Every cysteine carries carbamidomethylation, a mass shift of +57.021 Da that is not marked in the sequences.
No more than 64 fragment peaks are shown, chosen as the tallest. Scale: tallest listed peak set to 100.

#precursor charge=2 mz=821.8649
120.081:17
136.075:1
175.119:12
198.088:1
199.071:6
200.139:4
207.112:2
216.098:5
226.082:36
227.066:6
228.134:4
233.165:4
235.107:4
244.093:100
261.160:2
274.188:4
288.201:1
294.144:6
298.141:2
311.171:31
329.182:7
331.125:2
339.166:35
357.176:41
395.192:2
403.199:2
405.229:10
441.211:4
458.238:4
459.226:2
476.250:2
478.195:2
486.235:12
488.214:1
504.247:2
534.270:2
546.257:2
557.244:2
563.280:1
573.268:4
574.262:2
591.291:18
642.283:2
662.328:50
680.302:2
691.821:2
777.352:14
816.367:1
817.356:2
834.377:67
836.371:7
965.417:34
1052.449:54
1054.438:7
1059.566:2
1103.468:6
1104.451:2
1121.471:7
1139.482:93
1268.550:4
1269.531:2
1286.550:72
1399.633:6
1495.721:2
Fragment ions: 120.081 (imm. F) | 175.119 (y1+) | 200.139 (NI-CO internal) | 207.112 (FS-CO internal) | 216.098 (a2+) | 226.082 (b2-H2O+) | 227.066 (b2-NH3+) | 228.134 (NI internal) | 233.165 (IF-CO internal) | 235.107 (FS internal) | 244.093 (b2+) | 261.160 (IF internal) | 274.188 (y2+) | 329.182 (a3+) | 339.166 (b3-H2O+) | 357.176 (b3+) | 405.229 (y3+) | 476.250 (a4+) | 486.235 (b4-H2O+) | 504.247 (b4+) | 534.270 (y4+) | 573.268 (b5-H2O+) | 591.291 (y5+) | 662.328 (y6+) | 777.352 (y7+) | 816.367 (y8-H2O+) | 817.356 (y8-NH3+) | 834.377 (y8+) | 965.417 (y9+) | 1121.471 (y11-H2O+) | 1139.482 (y11+) | 1268.550 (y12-H2O+) | 1269.531 (y12-NH3+) | 1286.550 (y12+) | 1399.633 (y13+)
Peptide: ENIFSSMGDAGEMVR
Conf.: 99%
PTMs: none | Chemical formula: C67H107N19O25S2 | Theoretical neutral mass: 1641.7127 Da | Mass error: +1.6 ppm | Matched intensity: 81% | Source protein: Talin-1 (TLN1, Q9Y490) | Location: 810-824 | Organism: Homo sapiens | Measured neutral mass: 1641.715 Da | Order not fixed by the main ion series: E1-N2

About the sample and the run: The specimen is from Homo sapiens. Sample conditions: material: peripheral blood mononuclear cell nuclear extract; treatment: none (nuclear proteome); extract: nuclear extract, FASP digest; method: label-free, SAX fractionation; fraction: SAX pH 3. The method of fragmentation was HCD.